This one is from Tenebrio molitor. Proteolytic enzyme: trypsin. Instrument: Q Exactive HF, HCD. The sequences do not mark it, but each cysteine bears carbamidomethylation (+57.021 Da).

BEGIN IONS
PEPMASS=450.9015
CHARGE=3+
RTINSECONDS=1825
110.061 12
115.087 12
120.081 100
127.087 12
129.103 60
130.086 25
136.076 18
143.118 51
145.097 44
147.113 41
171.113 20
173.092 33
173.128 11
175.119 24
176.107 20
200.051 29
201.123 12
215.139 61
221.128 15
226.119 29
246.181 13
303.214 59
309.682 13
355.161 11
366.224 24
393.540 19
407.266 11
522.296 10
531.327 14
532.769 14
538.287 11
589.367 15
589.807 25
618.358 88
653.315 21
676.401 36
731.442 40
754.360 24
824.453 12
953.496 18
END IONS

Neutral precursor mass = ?
1349.683 Da, obtained as 3 × (m/z − 1.00728).

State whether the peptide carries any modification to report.
No, there is none to report.

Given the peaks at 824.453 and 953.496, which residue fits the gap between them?
Observed difference: 129.043. Matching residue: glutamate (E). Residue mass: 129.043.

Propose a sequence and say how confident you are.
ATPQESSKDFLK (0.99)

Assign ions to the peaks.
120.081 = F immonium, 129.103 = y(1)-H2O, 130.086 = y(1)-NH3, 145.097 = a(2), 147.113 = y(1), 173.092 = b(2), 355.161 = PQE internal, 393.540 = y(10)+++, 407.266 = y(3), 522.296 = y(4), 532.769 = y(9)-NH3++, 589.807 = y(10)++, 824.453 = y(7), 953.496 = y(8)